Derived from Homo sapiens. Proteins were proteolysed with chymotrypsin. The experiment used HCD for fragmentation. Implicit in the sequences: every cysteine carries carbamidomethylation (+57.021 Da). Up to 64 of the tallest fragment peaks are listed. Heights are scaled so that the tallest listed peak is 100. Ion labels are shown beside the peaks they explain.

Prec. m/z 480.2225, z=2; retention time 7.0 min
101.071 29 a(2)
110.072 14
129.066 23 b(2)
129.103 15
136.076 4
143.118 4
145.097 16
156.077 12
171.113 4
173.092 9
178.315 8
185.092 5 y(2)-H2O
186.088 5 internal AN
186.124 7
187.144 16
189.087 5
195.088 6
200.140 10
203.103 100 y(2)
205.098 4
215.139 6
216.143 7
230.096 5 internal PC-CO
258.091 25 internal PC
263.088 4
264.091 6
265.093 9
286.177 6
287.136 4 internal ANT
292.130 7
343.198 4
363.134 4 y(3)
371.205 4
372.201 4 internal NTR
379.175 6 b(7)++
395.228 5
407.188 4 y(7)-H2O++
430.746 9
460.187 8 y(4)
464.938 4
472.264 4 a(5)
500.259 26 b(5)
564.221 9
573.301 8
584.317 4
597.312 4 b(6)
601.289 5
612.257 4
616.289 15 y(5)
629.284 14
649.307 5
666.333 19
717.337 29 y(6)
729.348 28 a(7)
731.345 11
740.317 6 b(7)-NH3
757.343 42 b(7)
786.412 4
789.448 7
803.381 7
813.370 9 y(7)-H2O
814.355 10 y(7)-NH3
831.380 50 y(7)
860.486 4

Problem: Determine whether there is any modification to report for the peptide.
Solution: None.

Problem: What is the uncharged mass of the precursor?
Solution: Neutral mass: 958.430 Da; formula: (m/z − 1.00728) × 2.

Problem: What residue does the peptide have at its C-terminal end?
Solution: S, that is, serine.

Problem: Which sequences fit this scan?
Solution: GANTRPCPS
Probability: 99%
Also possible: -

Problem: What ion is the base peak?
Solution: The peak at m/z 203.103 is the ion y(2), which here means the last 2 residues (PS), charge 1+.

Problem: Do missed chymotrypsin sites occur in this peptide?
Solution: No missed cleavages.

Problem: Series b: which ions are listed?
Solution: b2, b5, b6 and b7.

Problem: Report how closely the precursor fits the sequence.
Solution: The calculated value is m/z 480.2218, and the resulting error is +1.4 ppm.